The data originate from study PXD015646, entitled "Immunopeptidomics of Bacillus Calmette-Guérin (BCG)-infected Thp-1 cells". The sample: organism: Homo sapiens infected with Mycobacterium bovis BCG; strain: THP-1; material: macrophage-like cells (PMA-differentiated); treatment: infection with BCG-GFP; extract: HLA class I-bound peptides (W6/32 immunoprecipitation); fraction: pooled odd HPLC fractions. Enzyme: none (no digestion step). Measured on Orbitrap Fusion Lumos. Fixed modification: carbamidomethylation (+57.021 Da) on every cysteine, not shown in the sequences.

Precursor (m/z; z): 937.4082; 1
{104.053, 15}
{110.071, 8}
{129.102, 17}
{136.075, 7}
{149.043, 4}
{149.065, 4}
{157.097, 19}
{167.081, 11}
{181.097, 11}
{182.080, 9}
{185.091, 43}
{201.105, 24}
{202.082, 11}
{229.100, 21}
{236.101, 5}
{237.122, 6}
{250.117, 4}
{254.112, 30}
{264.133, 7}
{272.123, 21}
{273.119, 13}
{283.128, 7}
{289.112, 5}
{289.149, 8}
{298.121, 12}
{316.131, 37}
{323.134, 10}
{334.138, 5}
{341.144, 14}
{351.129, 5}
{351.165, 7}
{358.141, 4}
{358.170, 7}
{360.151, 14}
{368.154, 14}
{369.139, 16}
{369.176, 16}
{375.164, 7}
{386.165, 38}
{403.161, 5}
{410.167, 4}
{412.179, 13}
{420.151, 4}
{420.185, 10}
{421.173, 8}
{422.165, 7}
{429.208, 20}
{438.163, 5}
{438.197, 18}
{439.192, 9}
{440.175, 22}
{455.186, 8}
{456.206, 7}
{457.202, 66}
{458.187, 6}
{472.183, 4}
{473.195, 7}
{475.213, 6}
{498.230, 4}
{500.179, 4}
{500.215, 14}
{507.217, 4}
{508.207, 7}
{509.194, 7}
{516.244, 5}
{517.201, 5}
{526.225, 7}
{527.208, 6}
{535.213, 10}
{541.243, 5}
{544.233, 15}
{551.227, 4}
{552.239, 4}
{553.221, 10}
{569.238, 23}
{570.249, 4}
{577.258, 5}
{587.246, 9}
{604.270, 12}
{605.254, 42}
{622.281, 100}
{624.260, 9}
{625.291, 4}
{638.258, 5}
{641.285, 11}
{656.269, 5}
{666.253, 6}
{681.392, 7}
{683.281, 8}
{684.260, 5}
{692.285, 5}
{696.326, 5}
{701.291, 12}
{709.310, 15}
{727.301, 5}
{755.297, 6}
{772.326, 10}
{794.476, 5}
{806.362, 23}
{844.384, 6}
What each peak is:
622.28: y6
457.20: internal-PSSNA
605.25: y6-NH3
386.17: internal-PSSN
316.13: b3
254.11: internal-SPS-H2O
201.11: a2
806.36: y8
569.24: b6-H2O
272.12: internal-SPS
229.10: b2
438.20: y4
369.18: internal-PSPS
104.05: imm. M
709.31: y7
360.15: internal-SSNA
500.22: b5
273.12: internal-SNA
701.29: b7
604.27: y6-H2O
772.33: b8
420.19: y4-H2O
587.25: b6
421.17: y4-NH3
683.28: b7-H2O
351.17: y3
456.21: internal-PSPSS
508.21: y5-NH3
755.30: b8-NH3
237.12: y2
684.26: b7-NH3
692.29: y7-NH3
289.11: internal-SSN
507.22: y5-H2O
570.25: internal-PSPSSN
Sequence: MPSPSSNAF
Confidence: very strong
Modified residues: none; Elemental formula: C40H60N10O14S; Calculated mass: 936.4011 Da; Precursor mass error: -0.2 ppm; Share of listed intensity explained: 54%; Bonds covered: 7 of 8; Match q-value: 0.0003; From protein: T-box transcription factor TBX18 (TBX18, O95935); Residues whose order the peaks leave open: P4-S5